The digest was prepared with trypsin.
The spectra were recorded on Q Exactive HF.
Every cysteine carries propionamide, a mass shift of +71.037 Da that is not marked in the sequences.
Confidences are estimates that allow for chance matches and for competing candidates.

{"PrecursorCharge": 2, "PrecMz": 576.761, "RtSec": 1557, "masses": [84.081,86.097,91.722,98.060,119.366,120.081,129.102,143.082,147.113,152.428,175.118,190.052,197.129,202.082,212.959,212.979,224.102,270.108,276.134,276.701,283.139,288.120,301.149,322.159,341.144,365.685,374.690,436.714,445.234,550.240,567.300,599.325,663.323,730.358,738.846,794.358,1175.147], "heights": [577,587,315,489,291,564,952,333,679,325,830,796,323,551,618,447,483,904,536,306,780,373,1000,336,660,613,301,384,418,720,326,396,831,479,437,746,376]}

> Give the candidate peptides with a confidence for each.
ESAAMLNNM(+15.99)R
Confidence in the match: 0.99

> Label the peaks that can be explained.
immonium L/I 86.097
y1 175.118
b3-18 270.108
b3 288.120
y2 322.159
b4-18 341.144
y4 550.240
y5-64 599.325
y5 663.323
y6 794.358

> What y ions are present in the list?
y1, y2, y4, y5 and y6.

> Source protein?
Solute carrier family 12 member 6 (SLC12A6, F1N2X1), residues 310 to 319.

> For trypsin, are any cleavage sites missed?
It has none.

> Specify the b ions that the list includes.
b3.